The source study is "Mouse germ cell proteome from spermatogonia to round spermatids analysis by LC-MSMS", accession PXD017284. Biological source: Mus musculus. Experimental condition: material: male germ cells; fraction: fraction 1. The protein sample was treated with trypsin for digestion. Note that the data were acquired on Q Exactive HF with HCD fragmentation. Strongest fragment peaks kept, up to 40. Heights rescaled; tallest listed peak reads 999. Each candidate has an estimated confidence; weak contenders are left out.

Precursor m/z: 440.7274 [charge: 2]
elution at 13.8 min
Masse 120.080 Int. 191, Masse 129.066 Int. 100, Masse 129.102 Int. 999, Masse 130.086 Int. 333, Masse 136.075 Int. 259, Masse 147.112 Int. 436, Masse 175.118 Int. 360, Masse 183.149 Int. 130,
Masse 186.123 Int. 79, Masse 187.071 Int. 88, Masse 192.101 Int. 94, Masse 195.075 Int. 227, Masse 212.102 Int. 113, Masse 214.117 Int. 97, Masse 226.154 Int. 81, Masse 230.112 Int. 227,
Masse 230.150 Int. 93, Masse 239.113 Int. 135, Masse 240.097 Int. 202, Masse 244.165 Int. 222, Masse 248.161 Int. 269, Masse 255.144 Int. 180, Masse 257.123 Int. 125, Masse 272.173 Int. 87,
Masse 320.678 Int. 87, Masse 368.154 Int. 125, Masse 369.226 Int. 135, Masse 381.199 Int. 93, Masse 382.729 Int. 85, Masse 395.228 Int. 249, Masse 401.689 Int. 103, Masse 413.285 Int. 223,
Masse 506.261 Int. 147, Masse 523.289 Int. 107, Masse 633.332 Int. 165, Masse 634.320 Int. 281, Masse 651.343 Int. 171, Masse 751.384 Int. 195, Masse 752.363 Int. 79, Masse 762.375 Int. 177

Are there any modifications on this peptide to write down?
None to report.

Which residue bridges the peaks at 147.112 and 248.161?
A difference of 101.049 is observed; it matches threonine (T), residue mass 101.048.

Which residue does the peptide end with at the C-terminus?
K, that is, lysine.

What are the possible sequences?
TQQQFTK
Confidence: high
Also possible: nothing close

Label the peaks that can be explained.
120.080 = immonium F; 129.102 = y1-H2O; 130.086 = y1-NH3; 147.112 = y1; 212.102 = b2-H2O; 230.112 = b2; 230.150 = y2-H2O; 248.161 = y2; 257.123 = internal QQ; 381.199 = y6-H2O(2+); 395.228 = y3; 506.261 = y4-NH3; 523.289 = y4; 633.332 = y5-H2O; 634.320 = y5-NH3; 651.343 = y5; 762.375 = y6-NH3

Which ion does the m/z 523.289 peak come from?
m/z 523.289: y4, the last 4 residues (QFTK), charge 1+.